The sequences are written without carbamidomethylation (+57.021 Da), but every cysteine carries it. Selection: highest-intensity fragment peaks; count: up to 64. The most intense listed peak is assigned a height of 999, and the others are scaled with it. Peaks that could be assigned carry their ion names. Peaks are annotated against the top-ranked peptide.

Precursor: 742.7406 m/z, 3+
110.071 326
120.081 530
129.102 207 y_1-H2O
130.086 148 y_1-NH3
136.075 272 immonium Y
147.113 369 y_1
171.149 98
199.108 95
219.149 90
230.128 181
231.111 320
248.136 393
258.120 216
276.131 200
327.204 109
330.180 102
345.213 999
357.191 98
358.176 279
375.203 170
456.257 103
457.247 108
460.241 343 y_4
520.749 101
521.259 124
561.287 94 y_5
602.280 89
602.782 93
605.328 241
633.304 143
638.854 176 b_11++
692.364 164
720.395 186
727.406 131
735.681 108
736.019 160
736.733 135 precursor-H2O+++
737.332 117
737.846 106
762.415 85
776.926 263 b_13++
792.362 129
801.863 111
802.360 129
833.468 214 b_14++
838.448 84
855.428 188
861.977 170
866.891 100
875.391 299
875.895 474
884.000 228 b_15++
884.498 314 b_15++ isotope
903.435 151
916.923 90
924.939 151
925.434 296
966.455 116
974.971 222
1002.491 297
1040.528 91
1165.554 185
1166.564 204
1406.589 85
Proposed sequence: RREPLPS[+27.9949]LEAVYLITPSEK 0.30
Measured neutral mass: 2225.200 Da

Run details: Organisms in this study: Homo sapiens and Mus musculus. The protease here was trypsin. Fragmented by HCD.